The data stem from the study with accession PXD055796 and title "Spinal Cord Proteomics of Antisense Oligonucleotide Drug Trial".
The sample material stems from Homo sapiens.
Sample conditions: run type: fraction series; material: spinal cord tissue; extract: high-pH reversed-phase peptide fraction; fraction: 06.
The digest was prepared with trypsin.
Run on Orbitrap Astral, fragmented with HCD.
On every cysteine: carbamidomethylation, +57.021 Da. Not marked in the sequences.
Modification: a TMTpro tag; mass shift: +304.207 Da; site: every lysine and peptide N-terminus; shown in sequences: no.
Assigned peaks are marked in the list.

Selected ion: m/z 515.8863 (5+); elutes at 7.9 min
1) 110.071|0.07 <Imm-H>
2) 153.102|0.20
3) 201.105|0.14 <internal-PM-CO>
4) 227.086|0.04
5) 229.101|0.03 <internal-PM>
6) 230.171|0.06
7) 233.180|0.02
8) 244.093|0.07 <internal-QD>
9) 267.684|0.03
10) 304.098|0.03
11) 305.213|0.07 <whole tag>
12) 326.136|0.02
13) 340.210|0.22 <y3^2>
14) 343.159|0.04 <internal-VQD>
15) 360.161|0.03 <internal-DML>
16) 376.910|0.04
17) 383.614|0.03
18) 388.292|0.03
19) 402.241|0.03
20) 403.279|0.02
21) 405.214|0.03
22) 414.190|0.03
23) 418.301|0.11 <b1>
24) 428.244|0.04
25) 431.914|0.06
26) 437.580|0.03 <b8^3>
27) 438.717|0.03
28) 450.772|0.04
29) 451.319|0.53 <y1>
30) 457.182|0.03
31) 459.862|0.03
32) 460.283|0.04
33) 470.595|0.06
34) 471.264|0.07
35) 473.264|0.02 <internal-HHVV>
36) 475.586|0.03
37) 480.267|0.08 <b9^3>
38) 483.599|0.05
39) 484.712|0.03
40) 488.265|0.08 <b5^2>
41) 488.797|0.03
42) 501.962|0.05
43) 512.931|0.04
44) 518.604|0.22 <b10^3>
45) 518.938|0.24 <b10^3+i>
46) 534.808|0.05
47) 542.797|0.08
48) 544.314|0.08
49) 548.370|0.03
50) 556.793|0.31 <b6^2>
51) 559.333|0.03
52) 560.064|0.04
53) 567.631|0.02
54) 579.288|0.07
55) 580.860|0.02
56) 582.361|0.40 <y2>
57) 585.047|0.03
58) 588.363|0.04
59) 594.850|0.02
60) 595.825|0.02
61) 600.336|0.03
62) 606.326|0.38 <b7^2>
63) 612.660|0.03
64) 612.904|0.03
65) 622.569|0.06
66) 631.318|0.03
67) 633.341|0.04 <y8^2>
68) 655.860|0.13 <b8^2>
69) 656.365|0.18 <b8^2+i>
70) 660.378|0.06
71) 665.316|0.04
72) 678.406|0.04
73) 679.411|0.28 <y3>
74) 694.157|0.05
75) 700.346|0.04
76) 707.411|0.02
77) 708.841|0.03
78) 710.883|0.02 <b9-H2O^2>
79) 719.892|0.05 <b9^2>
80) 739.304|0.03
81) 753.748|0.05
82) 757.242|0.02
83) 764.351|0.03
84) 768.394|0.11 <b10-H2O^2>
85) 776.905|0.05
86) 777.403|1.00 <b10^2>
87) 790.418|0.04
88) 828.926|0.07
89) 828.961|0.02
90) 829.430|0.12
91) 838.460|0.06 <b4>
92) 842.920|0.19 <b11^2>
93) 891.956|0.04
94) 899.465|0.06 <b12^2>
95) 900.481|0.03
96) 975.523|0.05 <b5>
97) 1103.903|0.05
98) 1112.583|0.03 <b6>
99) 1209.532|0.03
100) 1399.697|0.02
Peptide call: LYEQHHVVQDMLVPMK (prob. 0.99)
Modified residues: only the fixed ones | Calculated mass: 2574.3948 Da | Bond coverage: 13 of 15 | Protein's organism: Homo sapiens | Observed mass: 2574.395 Da | Residues the ladder does not order: Y2-Q4